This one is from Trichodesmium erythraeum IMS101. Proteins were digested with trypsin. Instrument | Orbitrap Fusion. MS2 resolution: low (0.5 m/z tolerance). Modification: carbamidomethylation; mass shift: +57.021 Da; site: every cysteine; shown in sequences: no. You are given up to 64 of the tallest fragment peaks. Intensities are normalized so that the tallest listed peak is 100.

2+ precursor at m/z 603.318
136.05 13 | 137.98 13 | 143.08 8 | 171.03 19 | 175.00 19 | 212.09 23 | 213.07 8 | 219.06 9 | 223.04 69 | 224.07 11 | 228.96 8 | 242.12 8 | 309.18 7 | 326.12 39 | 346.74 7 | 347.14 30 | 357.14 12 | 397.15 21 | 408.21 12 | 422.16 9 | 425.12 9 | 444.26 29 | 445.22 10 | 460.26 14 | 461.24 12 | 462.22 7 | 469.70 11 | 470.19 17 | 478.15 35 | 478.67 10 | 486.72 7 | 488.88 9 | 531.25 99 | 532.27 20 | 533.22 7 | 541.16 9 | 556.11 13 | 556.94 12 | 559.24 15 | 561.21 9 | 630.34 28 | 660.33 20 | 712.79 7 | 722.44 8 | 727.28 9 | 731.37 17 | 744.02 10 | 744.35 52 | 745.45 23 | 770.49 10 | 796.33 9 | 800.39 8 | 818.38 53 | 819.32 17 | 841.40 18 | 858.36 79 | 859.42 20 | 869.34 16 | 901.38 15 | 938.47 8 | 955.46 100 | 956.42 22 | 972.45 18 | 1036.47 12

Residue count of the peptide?
Residue count: 11.

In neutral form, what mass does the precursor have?
Multiplying (m/z − 1.00728) by 2 gives a neutral mass of 1204.621 Da.

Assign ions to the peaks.
y1 +R 175.00, y3 +AT 347.14, y4 +I 460.26, y5 +A 531.25, y6 +V 630.34, y7 +N 744.35, y8 +N 858.36, y9 +P 955.46, y9++ 478.15, y9-NH3 938.47, a2 223.04, b8-H2O or y8-NH3 841.40, immonium Y 136.05, y5 M+1 532.27, y7 M+1 745.45, y9 M+1 956.42

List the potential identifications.
SYPNNVAIATR
Confidence: very strong

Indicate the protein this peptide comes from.
DUF928 domain-containing protein (Tery_0229, Q119V7), residues 250 to 260.

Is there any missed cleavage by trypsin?
No missed sites.

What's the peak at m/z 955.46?
The annotation at m/z 955.46 is y9, which stands for the last 9 residues (PNNVAIATR), charge 1+.